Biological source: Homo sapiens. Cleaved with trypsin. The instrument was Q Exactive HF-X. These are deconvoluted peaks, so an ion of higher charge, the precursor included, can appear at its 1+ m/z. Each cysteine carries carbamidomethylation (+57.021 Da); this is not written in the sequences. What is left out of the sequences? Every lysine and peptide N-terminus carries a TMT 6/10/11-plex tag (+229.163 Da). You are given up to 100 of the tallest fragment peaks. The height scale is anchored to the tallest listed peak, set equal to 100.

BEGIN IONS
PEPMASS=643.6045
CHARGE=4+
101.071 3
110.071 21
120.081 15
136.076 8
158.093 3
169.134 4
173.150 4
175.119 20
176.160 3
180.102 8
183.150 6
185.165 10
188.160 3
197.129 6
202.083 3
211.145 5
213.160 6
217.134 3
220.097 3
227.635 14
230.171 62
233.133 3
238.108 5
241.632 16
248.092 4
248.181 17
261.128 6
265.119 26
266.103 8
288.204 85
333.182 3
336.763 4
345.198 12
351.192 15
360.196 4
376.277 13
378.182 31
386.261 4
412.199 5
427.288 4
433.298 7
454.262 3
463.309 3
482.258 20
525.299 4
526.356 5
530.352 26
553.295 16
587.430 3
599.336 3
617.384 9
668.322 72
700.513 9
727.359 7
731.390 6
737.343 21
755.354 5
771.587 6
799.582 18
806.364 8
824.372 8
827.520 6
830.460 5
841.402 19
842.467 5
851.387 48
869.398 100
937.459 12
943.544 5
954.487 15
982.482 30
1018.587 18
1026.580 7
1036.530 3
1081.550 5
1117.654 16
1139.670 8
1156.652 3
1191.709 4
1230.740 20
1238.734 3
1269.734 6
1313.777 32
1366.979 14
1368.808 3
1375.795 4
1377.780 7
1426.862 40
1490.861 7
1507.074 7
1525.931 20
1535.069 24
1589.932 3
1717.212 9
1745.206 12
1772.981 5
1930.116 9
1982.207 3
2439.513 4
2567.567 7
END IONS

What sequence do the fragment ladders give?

Precursor record: m/z 643.6045 | charge 4+ | neutral mass 2570.389 Da.

y-ion series, C-terminus onward, starting at 19.018 (water plus a proton):
y1 175.119: +156.101 = R
y2 288.204: +113.085 = L/I
y? 1018.587: +730.383 = an unread stretch
y? 1117.654: +99.067 = V
y? 1230.740: +113.086 = L/I
y? 1377.780: +147.040 = M(+15.99)
y? 1490.861: +113.081 = L/I
y? 1589.932: +99.071 = V
From: last y ion; to: whole peptide (MH+); difference: 981.46 = an unread stretch

The b series is read from the N-terminus and starts from a proton (1.007):
b1 345.198: +344.191 = D with the terminal +229.16
b2 482.258: +137.060 = H
b3 553.295: +71.037 = A
b4 668.322: +115.027 = D
b5 755.354: +87.032 = S
b6 869.398: +114.044 = N
b7 982.482: +113.084 = L/I
b8 1081.550: +99.068 = V

These singly charged ions give only part of the sequence: DHADSNLVLM(+15.99)LV[gap 730.383]LR. Read L as L or I.

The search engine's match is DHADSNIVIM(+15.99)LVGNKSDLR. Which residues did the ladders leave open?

730.383: GNK(+229.16)SD, 730.381 by calculation
Its calculated mass is 2570.389 Da, and the precursor gives 2570.389.

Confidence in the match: confident
Fragment assignments: 175.119 -> y1, 288.204 -> y2, 1018.587 -> y7, 1117.654 -> y8, 1230.740 -> y9, 1377.780 -> y10, 1490.861 -> y11, 1589.932 -> y12, 345.198 -> b1, 482.258 -> b2, 241.632 -> b2++, 553.295 -> b3, 668.322 -> b4, 755.354 -> b5, 378.182 -> b5++, 869.398 -> b6, 982.482 -> b7, 1081.550 -> b8, 158.093 -> y1-NH3, 1313.777 -> y10-CH4SO, 1426.862 -> y11-CH4SO, 1525.931 -> y12-CH4SO, 737.343 -> b5-H2O, 851.387 -> b6-H2O, 454.262 -> a2, 525.299 -> a3, 727.359 -> a5, 841.402 -> a6, 954.487 -> a7, 185.165 -> internal-IV-CO, 202.083 -> internal-SN, 213.160 -> internal-IV, 233.133 -> internal-IM(+15.99)-CO, 261.128 -> internal-IM(+15.99), 360.196 -> internal-VIM(+15.99), 110.071 -> immonium H, 230.171 -> cleaved tag